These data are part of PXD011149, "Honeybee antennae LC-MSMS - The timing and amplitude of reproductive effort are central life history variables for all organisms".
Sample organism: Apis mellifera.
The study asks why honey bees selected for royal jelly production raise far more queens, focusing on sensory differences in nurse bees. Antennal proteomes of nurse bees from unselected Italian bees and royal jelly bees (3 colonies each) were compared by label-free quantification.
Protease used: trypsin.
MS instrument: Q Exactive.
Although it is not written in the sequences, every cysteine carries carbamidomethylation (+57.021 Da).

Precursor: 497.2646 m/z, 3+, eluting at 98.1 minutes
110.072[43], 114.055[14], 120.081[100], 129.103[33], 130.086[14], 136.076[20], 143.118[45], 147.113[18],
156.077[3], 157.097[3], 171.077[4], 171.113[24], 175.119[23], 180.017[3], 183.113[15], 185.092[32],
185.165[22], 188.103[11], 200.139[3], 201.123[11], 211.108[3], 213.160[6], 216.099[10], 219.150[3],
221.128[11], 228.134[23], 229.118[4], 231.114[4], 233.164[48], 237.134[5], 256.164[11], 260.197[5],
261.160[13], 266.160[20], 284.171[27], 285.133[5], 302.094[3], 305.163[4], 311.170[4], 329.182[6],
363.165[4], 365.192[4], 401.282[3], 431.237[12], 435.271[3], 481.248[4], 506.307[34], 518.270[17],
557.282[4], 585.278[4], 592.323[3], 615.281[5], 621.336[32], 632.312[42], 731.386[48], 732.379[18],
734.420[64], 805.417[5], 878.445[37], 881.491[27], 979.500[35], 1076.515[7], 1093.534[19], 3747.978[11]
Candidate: (+42.01)-AAVLNTFVNSFHK
Probability correct: 0.99
Other possibilities: -
Chemical formula: C69H104N18O19
Explained intensity: 64%
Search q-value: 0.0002
Source protein: Probable Bax inhibitor 1 (552282, A0A7M7R8E1)
Protein positions: 2-14
Species: Apis mellifera
Fragment matches: imm F 120.081, y6 731.386, internal-AV-CO 143.118, imm H 110.072, y5 632.312, y7 878.445, y8 979.500, y1-H2O 129.103, b2 185.092, y2 284.171, internal-AV 171.113, internal-LN 228.134, internal-VL-CO 185.165, y2-H2O 266.160, y9 1093.534, y1 147.113, y4 518.270, y1-NH3 130.086, b1 114.055, y3 431.237, internal-NT-CO 188.103, a3 256.164, internal-NT 216.099, y9-NH3 1076.515, internal-VL 213.160, internal-LNT 329.182, y5-NH3 615.281, internal-FH 285.133, internal-LNT-H2O 311.170, y8-H2O 2+ 481.248, internal-NTF 363.165, internal-LN-CO 200.139, a2 157.097